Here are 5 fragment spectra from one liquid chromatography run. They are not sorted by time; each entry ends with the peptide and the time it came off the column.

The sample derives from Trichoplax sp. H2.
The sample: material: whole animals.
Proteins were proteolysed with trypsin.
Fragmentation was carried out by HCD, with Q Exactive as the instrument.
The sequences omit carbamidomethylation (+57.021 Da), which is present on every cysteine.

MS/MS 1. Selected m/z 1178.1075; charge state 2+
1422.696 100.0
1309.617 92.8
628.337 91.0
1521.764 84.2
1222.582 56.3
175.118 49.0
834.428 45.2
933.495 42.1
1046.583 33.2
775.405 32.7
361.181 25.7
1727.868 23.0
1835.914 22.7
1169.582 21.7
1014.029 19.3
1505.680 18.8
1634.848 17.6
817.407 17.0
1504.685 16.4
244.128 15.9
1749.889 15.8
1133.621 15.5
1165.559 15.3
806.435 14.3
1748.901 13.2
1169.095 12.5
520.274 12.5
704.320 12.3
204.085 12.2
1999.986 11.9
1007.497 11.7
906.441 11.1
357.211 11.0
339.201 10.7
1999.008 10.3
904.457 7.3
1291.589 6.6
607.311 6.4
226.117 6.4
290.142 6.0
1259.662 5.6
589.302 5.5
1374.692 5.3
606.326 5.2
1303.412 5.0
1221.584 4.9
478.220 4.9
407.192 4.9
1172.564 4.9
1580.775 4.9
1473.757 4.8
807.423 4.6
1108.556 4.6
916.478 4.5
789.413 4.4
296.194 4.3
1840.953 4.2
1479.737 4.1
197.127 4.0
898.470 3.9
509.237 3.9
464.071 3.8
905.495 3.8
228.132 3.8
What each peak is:
175.118,y1
290.142,y2
361.181,y3
628.337,y6
775.405,y7
906.441,y8
1007.497,y9
1108.556,y10
1165.559,y11
1222.582,y12
1309.617,y13
1422.696,y14
1521.764,y15
1634.848,y16
1748.901,y17
1835.914,y18
1999.008,y19
244.128,b2
357.211,b3
520.274,b4
607.311,b5
834.428,b7
933.495,b8
1046.583,b9
1133.621,b10
1580.775,b15
1727.868,b16
1291.589,y13-H2O
226.117,b2-H2O
339.201,b3-H2O
589.302,b5-H2O
704.320,b6-NH3
817.407,b7-NH3
916.478,b8-NH3
904.457,b17-NH3^2+
806.435,a7
1169.095,prec-H2O^2+
1169.582,prec-NH3^2+
228.132,internal NI
Assignment: KDLYSNIVLSGGTTMFPGIADR
Certainty: 99%
Eluted at 400.0 min

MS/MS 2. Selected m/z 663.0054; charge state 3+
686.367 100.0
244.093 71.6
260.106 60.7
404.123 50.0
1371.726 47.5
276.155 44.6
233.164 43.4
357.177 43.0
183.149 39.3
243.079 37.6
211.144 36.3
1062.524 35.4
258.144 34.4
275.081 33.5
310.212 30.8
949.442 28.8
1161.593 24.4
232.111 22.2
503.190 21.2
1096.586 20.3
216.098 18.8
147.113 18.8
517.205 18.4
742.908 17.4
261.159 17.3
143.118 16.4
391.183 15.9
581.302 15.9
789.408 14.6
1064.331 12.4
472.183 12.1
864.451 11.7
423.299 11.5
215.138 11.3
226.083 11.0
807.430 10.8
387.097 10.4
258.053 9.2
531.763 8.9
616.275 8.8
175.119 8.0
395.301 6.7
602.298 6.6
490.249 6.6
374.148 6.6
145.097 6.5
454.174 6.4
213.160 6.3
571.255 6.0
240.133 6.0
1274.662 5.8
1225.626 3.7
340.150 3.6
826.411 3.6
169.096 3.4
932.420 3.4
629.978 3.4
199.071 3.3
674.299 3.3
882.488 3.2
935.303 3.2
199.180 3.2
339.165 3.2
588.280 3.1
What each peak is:
147.113,y1
276.155,y2
391.183,y3
490.249,y4
789.408,y7
949.442,y8
1062.524,y9
531.763,y9^2+
1161.593,y10
581.302,y10^2+
1371.726,y12
686.367,y12^2+
742.908,y13^2+
807.430,y14^2+
864.451,y15^2+
629.978,y16^3+
260.106,b2
374.148,b3
503.190,b4
616.275,b5
826.411,b7
258.144,y2-H2O
932.420,y8-NH3
232.111,a2
588.280,a5
183.149,internal IP-CO
211.144,internal IP
213.160,internal IV
216.098,internal NE-CO
226.083,internal NE-H2O
244.093,internal NE
275.081,internal CN
310.212,internal PIV
339.165,internal NEI-H2O
357.177,internal NEI
404.123,internal CNE
517.205,internal CNEI
Assignment: VCNEIPIVLCGNKVDEK
Certainty: 99%
Eluted at 174.7 min

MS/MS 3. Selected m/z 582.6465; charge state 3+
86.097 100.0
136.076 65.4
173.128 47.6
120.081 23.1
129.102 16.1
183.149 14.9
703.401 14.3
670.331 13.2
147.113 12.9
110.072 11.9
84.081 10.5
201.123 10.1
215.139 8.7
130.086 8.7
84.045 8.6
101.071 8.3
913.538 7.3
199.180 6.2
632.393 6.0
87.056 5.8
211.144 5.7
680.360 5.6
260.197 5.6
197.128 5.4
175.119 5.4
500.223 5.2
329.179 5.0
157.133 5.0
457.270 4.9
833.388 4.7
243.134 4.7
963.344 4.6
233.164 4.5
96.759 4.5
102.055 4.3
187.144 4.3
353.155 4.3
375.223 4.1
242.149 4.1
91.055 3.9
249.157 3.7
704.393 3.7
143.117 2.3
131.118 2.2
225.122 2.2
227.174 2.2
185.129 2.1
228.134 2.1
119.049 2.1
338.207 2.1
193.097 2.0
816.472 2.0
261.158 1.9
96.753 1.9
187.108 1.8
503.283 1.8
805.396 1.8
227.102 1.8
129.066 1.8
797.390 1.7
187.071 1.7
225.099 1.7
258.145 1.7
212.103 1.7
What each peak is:
147.113,y1
375.223,y3
503.283,y4
703.401,y6
816.472,y7
913.538,y8
457.270,y8^2+
225.099,b2
353.155,b3
500.223,b4
670.331,b6
833.388,b7
129.102,y1-H2O
130.086,y1-NH3
258.145,y2-H2O
805.396,a7
173.128,internal IS-CO
183.149,internal PI-CO
201.123,internal IS
211.144,internal PI
228.134,internal QV
233.164,internal FI-CO
242.149,internal LQ
261.158,internal FI
329.179,internal SLQ
84.045,E-H2O immonium
84.081,K-NH3 immonium
86.097,L/I immonium
101.071,Q immonium
102.055,E immonium
110.072,H immonium
120.081,F immonium
136.076,Y immonium
Assignment: HSQFIGYPISLQVEK
Certainty: 99%
Eluted at 208.8 min

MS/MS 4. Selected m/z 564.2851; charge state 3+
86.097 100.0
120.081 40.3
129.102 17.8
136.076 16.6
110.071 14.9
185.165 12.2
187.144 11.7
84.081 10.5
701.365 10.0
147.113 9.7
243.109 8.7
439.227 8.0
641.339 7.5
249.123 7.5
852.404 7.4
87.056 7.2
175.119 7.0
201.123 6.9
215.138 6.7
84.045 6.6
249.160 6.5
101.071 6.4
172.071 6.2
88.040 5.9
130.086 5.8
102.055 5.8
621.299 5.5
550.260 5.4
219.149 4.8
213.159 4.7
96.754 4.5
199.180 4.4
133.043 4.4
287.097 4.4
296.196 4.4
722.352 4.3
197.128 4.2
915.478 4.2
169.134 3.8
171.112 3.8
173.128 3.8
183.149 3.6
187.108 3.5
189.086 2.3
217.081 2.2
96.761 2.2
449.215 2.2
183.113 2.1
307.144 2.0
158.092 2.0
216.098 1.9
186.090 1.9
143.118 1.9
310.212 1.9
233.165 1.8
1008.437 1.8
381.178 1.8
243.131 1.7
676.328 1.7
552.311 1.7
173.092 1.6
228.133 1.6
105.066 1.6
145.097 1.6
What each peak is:
147.113,y1
145.097,y3^2+
449.215,y4
550.260,y5
621.299,y6
722.352,y7
1008.437,y11
172.071,b2
243.109,b3
129.102,y1-H2O
130.086,y1-NH3
201.123,y2-NH3
439.227,b5-H2O
552.311,b6-H2O
87.056,a1
228.133,internal IGG
287.097,internal GGGD
84.081,K-NH3 immonium
86.097,L/I immonium
88.040,D immonium
133.043,C(cam) immonium
Assignment: NGAITIIGGGDTATCAAK
Certainty: 99%
Eluted at 152.3 min

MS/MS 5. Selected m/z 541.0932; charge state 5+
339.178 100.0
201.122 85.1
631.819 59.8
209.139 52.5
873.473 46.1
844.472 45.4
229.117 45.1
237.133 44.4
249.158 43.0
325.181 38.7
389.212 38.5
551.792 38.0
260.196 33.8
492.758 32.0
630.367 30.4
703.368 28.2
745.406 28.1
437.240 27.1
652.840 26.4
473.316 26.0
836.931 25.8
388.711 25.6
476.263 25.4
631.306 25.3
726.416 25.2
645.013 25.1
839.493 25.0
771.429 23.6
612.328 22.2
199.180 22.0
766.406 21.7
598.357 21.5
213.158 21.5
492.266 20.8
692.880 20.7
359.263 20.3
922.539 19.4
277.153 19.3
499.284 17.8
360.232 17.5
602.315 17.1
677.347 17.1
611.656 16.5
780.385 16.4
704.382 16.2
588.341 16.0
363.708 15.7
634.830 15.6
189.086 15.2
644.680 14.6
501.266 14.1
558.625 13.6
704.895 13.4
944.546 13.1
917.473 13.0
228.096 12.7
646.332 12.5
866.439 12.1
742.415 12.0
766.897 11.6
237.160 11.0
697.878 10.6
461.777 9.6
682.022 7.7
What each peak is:
360.232,y3
473.316,y4
237.160,y4^2+
588.341,y5
703.368,y6
873.473,y8
437.240,y8^2+
501.266,y9^2+
551.792,y10^2+
602.315,y11^2+
652.840,y12^2+
499.284,b5
598.357,b6
726.416,b7
363.708,b7^2+
839.493,b8
492.266,y9-H2O^2+
492.758,y9-NH3^2+
325.181,b3-H2O
Assignment: VDKGVVQLLGTSAETTTQGLDDLGKR
Certainty: 99%
Eluted at 399.6 min